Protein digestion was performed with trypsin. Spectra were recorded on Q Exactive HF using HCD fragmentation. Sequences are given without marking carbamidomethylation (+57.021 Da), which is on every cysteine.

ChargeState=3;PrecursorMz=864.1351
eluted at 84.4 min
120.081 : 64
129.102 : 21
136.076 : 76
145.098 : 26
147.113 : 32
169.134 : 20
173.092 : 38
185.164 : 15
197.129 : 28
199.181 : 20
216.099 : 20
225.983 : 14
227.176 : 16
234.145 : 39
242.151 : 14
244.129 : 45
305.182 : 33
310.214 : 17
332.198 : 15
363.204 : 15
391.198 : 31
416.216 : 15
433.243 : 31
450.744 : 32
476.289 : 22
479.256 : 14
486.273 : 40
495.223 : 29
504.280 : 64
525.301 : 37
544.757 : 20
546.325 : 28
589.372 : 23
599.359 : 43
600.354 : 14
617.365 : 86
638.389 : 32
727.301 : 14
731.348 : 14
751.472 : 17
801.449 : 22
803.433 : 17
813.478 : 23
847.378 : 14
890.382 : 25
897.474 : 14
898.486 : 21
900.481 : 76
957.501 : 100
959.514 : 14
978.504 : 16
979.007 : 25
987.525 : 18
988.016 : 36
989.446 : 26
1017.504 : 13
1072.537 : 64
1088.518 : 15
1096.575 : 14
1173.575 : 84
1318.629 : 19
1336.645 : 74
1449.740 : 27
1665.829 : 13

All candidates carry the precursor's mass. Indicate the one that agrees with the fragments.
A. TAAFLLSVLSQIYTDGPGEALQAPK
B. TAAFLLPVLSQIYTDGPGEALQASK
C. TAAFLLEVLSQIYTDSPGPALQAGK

TAAFLLPVLSQIYTDGPGEALQASK, option B. Matched b and y ions per candidate: 7 for A, 21 for B and 7 for C.

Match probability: 98%
Matched peaks: 120.08 is imm F; 129.10 is y1-H2O; 136.08 is imm Y; 145.10 is a2; 147.11 is y1; 169.13 is int(PV-CO); 173.09 is b2; 197.13 is int(PV); 199.18 is int(LL-CO); 216.10 is int(SQ); 227.18 is int(LL); 234.15 is y2; 242.15 is int(QI); 244.13 is b3; 305.18 is y3; 310.21 is int(LPV); 332.20 is int(AFL); 363.20 is a4; 391.20 is b4; 416.22 is y4-NH3; 433.24 is y4; 450.74 is y9++; 476.29 is a5; 479.26 is y10++; 486.27 is b5-H2O; 504.28 is b5; 525.30 is int(PVLSQ); 546.33 is y5; 589.37 is a6; 599.36 is b6-H2O; 617.37 is b6; 638.39 is int(PVLSQI); 803.43 is y8; 813.48 is b8; 900.48 is y9; 957.50 is y10; 978.50 is y19-H2O++; 979.01 is y19-NH3++; 987.53 is y19++; 1072.54 is y11; 1173.58 is y12; 1318.63 is y13-H2O; 1336.65 is y13; 1449.74 is y14